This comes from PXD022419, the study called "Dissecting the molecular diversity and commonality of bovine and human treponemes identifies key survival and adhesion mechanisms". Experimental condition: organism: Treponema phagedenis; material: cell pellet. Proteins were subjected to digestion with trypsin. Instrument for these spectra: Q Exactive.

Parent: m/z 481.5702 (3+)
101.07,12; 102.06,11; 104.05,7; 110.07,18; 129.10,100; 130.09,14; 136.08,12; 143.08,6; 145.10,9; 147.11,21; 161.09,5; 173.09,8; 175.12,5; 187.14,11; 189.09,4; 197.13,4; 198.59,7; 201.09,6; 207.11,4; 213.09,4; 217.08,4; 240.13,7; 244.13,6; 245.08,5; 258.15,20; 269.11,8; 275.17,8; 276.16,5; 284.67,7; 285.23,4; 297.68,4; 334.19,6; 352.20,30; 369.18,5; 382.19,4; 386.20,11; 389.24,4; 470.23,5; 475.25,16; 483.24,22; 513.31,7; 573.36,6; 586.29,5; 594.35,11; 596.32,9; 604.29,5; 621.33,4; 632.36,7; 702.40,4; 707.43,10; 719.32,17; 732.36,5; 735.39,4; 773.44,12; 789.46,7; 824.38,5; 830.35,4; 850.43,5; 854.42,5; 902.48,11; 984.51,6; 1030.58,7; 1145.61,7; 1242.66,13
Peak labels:
101.07,imm. Q
102.06,imm. E
104.05,imm. M
110.07,imm. H
129.10,y1-H2O
130.09,y1-NH3
147.11,y1
187.14,a2
197.13,b2-H2O
258.15,y2-NH3
275.17,y2
334.19,b3-H2O
352.20,b3
382.19,internal-IHM
386.20,y3-H2O
475.25,y4
483.24,b4
586.29,y5-H2O
596.32,b5
604.29,y5
719.32,y6
830.35,y7-NH3
Ranked matches:
  TIHMLQDEAEQK (0.99)
Modified residues: none; Precursor error: +1.1 ppm; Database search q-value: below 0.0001; Neutral mass: 1441.689 Da; Order not fixed by the main ion series: T1-H3, A9-E10